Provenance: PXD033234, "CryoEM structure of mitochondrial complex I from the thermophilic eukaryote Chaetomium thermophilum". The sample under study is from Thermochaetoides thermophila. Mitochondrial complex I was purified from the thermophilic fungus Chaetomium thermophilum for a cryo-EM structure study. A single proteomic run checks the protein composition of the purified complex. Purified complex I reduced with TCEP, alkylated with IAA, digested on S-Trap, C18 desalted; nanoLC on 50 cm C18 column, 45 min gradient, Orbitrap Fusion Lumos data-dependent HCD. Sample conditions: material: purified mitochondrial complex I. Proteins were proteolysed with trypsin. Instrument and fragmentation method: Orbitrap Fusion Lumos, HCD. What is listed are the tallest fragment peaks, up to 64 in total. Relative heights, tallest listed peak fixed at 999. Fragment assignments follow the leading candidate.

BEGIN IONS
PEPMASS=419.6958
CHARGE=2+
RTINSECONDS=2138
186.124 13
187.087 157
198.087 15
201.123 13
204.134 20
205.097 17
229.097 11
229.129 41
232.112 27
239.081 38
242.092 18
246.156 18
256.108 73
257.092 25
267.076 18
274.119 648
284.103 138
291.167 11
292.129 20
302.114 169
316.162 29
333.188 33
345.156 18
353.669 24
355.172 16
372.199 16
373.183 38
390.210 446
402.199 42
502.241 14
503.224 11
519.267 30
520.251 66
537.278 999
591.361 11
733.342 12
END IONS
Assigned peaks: y2 246.156, y3 333.188, y4 390.210, y5 537.278, b2 302.114, y2-NH3 229.129, y3-NH3 316.162, y4-H2O 372.199, y4-NH3 373.183, y5-H2O 519.267, y5-NH3 520.251, y6-NH3++ 353.669, b2-H2O 284.103, a2 274.119, int(FG) 205.097, int(FGS) 292.129
Sequence: DWFGSAR
Probability: 99%
Modifications: none
Elemental formula: C38H51N11O11
Mass error: +0.1 ppm
Share of listed intensity explained: 83%
Cleavages seen: 4 of 6
Protein: FAD-dependent oxidoreductase 2 FAD-binding domain-containing protein (CTHT_0020680, G0S3E1)
Location: 80-86
Measured neutral mass: 837.377 Da